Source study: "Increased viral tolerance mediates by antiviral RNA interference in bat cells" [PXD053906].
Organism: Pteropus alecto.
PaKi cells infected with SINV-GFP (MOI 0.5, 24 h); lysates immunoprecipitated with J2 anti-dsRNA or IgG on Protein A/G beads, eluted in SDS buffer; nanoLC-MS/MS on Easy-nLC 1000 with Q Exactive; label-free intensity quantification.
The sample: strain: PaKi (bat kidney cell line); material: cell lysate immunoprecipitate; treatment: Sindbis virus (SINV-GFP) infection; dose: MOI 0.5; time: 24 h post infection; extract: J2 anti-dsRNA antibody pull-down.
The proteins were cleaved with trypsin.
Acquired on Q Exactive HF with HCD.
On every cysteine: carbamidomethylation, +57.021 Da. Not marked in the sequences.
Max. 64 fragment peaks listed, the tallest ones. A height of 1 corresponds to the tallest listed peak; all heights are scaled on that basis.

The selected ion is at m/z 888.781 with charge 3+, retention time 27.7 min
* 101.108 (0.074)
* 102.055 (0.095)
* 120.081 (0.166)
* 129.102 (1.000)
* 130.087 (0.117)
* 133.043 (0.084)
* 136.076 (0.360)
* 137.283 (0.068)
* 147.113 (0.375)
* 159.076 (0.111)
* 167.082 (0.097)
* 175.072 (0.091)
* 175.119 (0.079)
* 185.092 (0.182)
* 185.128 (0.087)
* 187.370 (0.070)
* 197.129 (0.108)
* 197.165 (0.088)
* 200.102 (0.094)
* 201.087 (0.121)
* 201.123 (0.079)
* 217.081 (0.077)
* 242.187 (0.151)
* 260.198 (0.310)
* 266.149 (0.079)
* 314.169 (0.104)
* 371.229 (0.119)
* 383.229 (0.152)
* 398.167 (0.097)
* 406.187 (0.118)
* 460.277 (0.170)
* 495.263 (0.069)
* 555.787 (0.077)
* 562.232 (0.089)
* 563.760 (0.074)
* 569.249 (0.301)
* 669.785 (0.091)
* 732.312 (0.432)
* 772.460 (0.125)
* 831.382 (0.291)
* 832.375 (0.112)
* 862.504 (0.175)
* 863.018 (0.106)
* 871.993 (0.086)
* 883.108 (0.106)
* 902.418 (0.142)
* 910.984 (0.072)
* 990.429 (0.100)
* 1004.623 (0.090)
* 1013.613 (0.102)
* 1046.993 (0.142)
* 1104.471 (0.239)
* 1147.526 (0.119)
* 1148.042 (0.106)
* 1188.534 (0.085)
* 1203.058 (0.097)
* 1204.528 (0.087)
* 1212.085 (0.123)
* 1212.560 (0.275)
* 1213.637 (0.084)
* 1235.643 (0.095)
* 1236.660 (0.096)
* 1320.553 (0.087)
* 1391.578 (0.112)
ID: KLEGDSTDLNDQIAELQAQIAELK with a sodium ion in place of a proton (+21.982 Da) (unlocalised) (prob. 0.40)
Observed mass: 2663.321 Da
Fragment annotation: 101.108 is a1, 102.055 is immonium E, 129.102 is y1-H2O, 130.087 is y1-NH3, 147.113 is y1, 242.187 is b2, 260.198 is y2, 314.169 is int(IAE), 371.229 is b3, 460.277 is y4, 772.460 is y7, 883.108 is precursor-NH3^3, 1013.613 is y9, 1188.534 is b11, 1203.058 is b22^2, 1212.085 is y22^2, 1235.643 is y11